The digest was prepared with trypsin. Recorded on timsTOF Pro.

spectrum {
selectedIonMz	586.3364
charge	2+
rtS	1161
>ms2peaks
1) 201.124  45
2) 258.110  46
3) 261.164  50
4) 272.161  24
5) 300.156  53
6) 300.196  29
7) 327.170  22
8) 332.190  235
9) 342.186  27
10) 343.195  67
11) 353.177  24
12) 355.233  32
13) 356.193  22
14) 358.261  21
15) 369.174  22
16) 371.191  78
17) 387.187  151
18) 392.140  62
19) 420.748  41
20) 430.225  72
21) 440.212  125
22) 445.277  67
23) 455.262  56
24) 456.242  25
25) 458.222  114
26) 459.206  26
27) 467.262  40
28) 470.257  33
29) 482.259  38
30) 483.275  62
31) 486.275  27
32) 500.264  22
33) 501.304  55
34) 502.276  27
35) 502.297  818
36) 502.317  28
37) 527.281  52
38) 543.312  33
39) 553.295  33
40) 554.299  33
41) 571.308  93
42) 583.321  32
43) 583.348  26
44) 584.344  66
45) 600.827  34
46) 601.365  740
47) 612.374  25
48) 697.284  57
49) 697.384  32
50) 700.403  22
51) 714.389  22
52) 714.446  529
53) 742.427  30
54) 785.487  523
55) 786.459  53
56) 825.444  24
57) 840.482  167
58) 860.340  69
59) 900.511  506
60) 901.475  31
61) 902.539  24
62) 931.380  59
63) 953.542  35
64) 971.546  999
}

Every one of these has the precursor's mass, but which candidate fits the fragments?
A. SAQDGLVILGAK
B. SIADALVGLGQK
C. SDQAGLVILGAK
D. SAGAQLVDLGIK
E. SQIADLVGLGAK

B: SIADALVGLGQK. How many b and y ions match? 0 for A, 15 for B, 0 for C, 0 for D and 1 for E.

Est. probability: 0.99
Annotated peaks:
971.55,y10
502.30,y5
601.37,y6
714.45,y7
785.49,y8
900.51,y9
332.19,y3
840.48,b9
387.19,b4
440.21,b5-H2O
458.22,b5
571.31,b6
371.19,int. IADA
445.28,y4
584.34,y6-NH3
300.16,int. IAD
201.12,b2
953.54,y10-H2O
543.31,a6
553.30,b6-H2O
486.28,y10++
272.16,b3
356.19,int. GLGQ
369.17,b4-H2O